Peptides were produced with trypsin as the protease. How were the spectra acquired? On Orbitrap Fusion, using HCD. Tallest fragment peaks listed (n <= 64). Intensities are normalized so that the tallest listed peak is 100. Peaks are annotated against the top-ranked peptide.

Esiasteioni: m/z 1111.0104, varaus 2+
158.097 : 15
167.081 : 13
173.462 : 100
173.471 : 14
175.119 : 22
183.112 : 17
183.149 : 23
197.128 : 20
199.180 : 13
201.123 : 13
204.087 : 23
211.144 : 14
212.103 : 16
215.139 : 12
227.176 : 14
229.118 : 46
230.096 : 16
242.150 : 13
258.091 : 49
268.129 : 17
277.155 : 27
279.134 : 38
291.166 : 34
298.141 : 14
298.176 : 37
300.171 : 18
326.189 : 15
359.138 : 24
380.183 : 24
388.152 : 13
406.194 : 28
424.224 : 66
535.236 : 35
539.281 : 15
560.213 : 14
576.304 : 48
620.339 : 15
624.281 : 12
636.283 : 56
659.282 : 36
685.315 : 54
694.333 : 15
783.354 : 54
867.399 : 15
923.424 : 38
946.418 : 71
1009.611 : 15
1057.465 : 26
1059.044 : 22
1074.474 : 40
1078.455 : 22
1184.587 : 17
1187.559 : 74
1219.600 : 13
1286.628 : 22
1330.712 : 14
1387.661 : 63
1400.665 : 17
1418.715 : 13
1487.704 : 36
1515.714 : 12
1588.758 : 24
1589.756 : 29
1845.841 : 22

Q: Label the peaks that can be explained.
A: 291.166 -> y3+, 406.194 -> y4+, 535.236 -> y5+, 636.283 -> y6+, 783.354 -> y7+, 946.418 -> y8+, 1074.474 -> y9+, 1187.559 -> y10+, 1286.628 -> y11+, 1400.665 -> y12+, 1487.704 -> y13+, 1588.758 -> y14+, 1845.841 -> y16+, 923.424 -> y16++, 229.118 -> b2+, 201.123 -> a2+, 359.138 -> internal PC(+57.02)T, 560.213 -> internal PC(+57.02)TSN, 659.282 -> internal PC(+57.02)TSNV, 1589.756 -> y14+ 13C

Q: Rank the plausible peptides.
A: LDFPC(+57.02)TSNVLQYFTEDGSK (prob. 99%)

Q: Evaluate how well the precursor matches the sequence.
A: With a calculated m/z of 1111.0095, the error comes to +0.8 ppm.

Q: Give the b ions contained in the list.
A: b2.

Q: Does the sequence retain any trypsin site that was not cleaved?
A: No missed cleavages.